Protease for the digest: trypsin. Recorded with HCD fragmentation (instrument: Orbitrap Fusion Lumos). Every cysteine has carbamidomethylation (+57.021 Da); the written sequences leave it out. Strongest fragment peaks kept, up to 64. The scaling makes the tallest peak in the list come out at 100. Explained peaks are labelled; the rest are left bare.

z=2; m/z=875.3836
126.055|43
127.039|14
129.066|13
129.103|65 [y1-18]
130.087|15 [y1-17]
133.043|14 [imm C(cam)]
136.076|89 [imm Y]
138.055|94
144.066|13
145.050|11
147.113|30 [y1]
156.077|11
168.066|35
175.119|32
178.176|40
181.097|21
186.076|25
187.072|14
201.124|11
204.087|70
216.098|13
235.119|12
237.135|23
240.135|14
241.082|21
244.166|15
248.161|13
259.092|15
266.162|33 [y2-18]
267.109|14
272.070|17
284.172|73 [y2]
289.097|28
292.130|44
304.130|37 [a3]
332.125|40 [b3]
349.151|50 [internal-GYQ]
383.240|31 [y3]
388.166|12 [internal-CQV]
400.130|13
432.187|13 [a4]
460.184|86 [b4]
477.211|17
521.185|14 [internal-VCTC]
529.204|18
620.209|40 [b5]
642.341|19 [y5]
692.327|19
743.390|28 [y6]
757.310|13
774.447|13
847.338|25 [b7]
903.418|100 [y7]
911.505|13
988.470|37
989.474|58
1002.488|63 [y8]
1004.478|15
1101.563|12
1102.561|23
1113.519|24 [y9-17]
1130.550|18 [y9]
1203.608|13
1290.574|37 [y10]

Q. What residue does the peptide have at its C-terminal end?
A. Lysine, i.e. K.

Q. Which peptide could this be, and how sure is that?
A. [-17.0265]-QGYQCQVCTCVVHK
Conf.: near certain, 99%